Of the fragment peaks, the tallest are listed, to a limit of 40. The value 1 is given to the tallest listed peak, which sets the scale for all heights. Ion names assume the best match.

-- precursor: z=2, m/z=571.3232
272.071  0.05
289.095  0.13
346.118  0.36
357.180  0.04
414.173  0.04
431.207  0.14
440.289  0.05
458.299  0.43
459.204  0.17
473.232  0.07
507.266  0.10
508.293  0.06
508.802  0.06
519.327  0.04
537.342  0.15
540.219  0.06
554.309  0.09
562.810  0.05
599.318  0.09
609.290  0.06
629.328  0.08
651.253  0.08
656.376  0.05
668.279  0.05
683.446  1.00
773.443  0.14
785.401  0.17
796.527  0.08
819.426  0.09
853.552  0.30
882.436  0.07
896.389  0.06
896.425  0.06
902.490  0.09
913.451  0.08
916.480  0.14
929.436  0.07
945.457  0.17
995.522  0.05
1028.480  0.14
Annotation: 458.30 y4 | 683.45 y6 +PK | 796.53 y7 +I | 853.55 y8 +G | 289.10 b2 +C(cam)Q | 346.12 b3 +G | 459.20 b4 +I | 882.44 b8 | 995.52 b9 +I | 440.29 y4-H2O | 272.07 b2-NH3 | 431.21 a4 | 562.81 parent-NH3++ | 537.34 int. PKPTI
Call: C(cam)QGIPKPTIK
Certainty: secure
PTMs: carbamidomethylation on C1 | Formula: C50H88N14O14S | Calculated mass: 1140.6325 Da | Intensity explained: 58% | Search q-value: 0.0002 | Observed mass: 1140.632 Da | Order not shown by the fragments: C1-Q2, P5-K6, P7-T8

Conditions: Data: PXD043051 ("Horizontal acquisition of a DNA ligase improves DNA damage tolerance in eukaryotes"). Sample species: Adineta vaga. Experimental condition: material: whole animal soluble protein extract. Proteins were subjected to digestion with trypsin. MS used: timsTOF Pro.